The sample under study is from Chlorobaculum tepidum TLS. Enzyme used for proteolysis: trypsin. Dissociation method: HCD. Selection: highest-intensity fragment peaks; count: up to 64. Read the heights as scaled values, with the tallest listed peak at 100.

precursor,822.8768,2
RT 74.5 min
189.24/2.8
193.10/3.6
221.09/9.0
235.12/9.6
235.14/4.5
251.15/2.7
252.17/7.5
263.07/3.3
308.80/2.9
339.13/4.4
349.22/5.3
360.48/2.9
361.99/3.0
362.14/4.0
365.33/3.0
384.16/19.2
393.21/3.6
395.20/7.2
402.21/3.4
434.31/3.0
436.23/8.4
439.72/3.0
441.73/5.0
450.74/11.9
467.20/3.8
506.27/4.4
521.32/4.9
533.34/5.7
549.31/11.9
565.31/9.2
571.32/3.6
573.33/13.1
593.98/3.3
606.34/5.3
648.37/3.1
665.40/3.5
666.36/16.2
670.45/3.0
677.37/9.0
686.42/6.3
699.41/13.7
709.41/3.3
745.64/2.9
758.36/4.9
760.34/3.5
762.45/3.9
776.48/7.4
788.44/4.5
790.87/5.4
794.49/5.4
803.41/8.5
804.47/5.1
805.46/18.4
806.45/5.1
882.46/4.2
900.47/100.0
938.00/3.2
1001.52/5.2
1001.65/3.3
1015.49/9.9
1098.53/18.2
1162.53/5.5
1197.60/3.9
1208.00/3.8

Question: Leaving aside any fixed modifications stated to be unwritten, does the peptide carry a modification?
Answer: Yes, the peptide carries oxidation on M5.

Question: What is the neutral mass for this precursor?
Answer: With 1.00728 as the proton mass, (m/z − 1.00728) × 2 = 1643.739 Da.

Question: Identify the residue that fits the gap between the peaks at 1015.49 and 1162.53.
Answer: A gap of 147.04 fits methionine (M) with oxidation, residue mass 147.04.

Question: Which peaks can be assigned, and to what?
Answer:
  395.20 y(3)
  565.31 y(5)
  666.36 y(6)
  803.41 y(7)
  402.21 y(7)^2+
  900.47 y(8)
  450.74 y(8)^2+
  1015.49 y(9)
  1162.53 y(10)
  221.09 b(2)
  384.16 b(3)
  393.21 y(7)-18^2+
  882.46 y(8)-18
  441.73 y(8)-18^2+
  1098.53 y(10)-64
  1197.60 y(11)-64
  193.10 a(2)
  790.87 p-64^2+
  235.12 internal PH
  263.07 internal M(ox)D
  362.14 internal VM(ox)D
  467.20 internal GYVM(ox)
  506.27 internal PHTAV

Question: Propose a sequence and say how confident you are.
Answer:
1. YGYVM(ox)DPHTAVGYR, 0.99

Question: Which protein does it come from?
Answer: Threonine synthase (thrC, Q8KAW6), residues 351 to 364.

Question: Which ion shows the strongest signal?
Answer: m/z 900.47 corresponds to y(8), i.e. the last 8 residues (PHTAVGYR), charge 1+.